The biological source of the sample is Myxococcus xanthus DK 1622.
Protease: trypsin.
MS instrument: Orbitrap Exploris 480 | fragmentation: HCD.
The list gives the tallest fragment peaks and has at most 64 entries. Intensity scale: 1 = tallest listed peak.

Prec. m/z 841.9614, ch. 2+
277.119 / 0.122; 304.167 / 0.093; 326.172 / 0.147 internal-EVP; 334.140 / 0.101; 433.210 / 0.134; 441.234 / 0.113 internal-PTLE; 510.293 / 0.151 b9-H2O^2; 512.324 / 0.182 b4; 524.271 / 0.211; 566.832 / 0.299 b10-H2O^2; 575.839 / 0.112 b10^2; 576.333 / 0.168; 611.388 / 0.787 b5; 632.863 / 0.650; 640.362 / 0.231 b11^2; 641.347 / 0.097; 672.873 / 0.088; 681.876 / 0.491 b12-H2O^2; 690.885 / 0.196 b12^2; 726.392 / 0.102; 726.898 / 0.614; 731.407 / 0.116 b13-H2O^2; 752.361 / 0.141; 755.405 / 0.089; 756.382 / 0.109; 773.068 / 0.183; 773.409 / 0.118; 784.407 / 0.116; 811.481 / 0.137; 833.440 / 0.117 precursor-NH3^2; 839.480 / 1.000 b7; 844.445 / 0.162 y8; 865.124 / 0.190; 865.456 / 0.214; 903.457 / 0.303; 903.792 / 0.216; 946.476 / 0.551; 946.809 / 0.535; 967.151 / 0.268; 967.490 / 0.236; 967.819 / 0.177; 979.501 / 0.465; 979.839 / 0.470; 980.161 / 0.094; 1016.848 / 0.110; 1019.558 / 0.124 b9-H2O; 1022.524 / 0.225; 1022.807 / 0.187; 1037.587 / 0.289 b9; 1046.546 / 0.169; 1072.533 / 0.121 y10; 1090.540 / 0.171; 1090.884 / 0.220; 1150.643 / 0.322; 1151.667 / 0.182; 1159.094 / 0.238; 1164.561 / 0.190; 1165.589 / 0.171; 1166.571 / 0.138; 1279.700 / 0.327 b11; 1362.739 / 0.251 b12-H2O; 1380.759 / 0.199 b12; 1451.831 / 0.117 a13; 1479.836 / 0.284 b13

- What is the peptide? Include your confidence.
  LRLEVPMPTLETVNA 99%

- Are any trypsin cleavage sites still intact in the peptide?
  Cleavage did not occur after R2; the total is 1.

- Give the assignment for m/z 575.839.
  The peak at m/z 575.839 is assigned to b10^2, which represents the first 10 residues (LRLEVPMPTL), charge 2+.